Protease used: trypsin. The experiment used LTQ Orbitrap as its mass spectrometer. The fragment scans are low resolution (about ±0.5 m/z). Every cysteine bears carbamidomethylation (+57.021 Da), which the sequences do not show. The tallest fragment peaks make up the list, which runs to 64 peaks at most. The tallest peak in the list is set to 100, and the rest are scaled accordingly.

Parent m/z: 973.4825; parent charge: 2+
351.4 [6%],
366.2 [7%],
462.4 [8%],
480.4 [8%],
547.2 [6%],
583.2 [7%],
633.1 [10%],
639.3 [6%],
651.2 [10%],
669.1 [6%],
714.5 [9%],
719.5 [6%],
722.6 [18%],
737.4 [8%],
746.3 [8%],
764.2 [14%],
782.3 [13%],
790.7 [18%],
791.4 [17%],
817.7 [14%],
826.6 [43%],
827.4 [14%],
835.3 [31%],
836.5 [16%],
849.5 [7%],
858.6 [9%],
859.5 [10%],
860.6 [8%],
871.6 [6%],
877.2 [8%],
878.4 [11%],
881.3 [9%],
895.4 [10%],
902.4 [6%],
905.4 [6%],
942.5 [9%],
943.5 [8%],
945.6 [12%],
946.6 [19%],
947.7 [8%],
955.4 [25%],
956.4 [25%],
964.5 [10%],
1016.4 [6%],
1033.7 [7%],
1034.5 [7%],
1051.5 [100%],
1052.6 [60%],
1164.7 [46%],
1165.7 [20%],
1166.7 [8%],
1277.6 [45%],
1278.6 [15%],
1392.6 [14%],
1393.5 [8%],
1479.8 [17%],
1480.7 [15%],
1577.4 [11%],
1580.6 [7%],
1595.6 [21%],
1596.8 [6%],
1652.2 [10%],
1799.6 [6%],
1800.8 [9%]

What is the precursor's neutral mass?
In daltons, 1944.950, from (m/z − 1.00728) × 2.

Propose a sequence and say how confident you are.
{"YMATSDLLSELNKEGFK": 0.99}

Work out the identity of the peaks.
366.2 (b3); 480.4 (y4); 639.3 (y11 2+); 651.2 (b6-H2O); 669.1 (b6); 764.2 (b7-H2O); 782.3 (b7); 790.7 (y14 2+); 826.6 (y15 2+); 835.3 (y7); 836.5 (y7 isotope); 877.2 (b8-H2O); 895.4 (b8); 1034.5 (y9-NH3); 1051.5 (y9); 1052.6 (y9 isotope); 1164.7 (y10); 1165.7 (y10 isotope); 1277.6 (y11); 1278.6 (y11 isotope); 1392.6 (y12); 1393.5 (y12 isotope); 1479.8 (y13); 1480.7 (y13 isotope); 1580.6 (y14); 1595.6 (b14); 1596.8 (b14 isotope); 1799.6 (b16)

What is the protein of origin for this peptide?
Cullin-associated NEDD8-dissociated protein 1 (Os02g0167700, B9F386), residues 22 to 38.

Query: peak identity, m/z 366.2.
At m/z 366.2: b3, corresponding to the first 3 residues (YMA), charge 1+.

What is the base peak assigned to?
m/z 1051.5 is due to y9, that is, the last 9 residues (SELNKEGFK), charge 1+.